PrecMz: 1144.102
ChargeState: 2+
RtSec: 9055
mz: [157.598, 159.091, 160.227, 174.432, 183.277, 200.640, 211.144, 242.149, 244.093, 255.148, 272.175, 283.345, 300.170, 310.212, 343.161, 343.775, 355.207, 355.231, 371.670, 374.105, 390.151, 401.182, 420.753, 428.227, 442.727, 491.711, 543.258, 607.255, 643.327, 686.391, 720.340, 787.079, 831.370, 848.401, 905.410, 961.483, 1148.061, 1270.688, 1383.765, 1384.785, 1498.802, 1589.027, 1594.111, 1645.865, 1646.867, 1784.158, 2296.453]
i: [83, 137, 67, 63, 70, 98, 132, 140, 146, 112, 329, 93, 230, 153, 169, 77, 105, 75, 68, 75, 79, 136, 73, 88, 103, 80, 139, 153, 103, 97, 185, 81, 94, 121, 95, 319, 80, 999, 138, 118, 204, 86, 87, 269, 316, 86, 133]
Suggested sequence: WLQDVFDIPLVIQLTDDEK
Reliability: 99%
PTMs: none
Share of listed intensity explained: 66%
Backbone bonds with an ion: 11 of 18
Protein: Tryptophan--tRNA ligase, cytoplasmic (wars1, A0A8C4DBT9)
Protein positions: 188-206
Protein's organism: Dicentrarchus labrax
Residues the ladder does not order: W1-L2, P9-V11, T15-K19
What each peak is: y11 1270.688; a2 272.175; y8 961.483; y14+i 1646.867; y14 1645.865; b2 300.170; y13 1498.802; y6 720.340; internal-QDV 343.161; y5 607.255; internal-PLV 310.212; internal-QD 244.093; internal-LQ 242.149; b4 543.258; y12 1383.765; immonium W 159.091; internal-IP 211.144; y7 848.401; y7-NH3 831.370; b3 428.227; internal-IQL 355.231

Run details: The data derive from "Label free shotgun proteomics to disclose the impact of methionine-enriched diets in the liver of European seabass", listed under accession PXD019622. The sample was obtained from Dicentrarchus labrax. Sample conditions: material: liver; time: 85 days of feeding. The digesting enzyme was trypsin. Spectra were acquired on Q Exactive.